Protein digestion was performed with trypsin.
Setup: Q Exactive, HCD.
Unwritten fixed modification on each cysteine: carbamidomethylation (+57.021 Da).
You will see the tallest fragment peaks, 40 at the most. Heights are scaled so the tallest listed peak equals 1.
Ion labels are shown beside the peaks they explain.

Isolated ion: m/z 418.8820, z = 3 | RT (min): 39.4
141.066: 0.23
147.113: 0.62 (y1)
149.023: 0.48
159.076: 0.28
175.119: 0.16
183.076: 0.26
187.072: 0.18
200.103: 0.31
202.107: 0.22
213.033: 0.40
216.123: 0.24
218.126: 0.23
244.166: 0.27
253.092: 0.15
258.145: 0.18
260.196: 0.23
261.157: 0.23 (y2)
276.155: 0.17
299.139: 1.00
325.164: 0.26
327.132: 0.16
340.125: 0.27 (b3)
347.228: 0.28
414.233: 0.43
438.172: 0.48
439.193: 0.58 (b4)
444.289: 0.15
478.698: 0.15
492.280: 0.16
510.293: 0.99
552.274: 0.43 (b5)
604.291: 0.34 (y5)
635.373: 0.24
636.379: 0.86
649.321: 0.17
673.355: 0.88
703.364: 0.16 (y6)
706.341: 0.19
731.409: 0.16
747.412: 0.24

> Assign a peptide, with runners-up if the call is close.
SHDVIVDDLNK, 0.99

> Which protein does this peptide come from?
Uveal autoantigen with coiled-coil domains and ankyrin repeats protein (UACA, Q8HYY4), residues 741 to 751.

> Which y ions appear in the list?
y1, y2, y5 and y6.

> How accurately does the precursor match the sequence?
Calculated m/z 418.8823 implies an error of -0.8 ppm.

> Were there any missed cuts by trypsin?
No missed cleavages.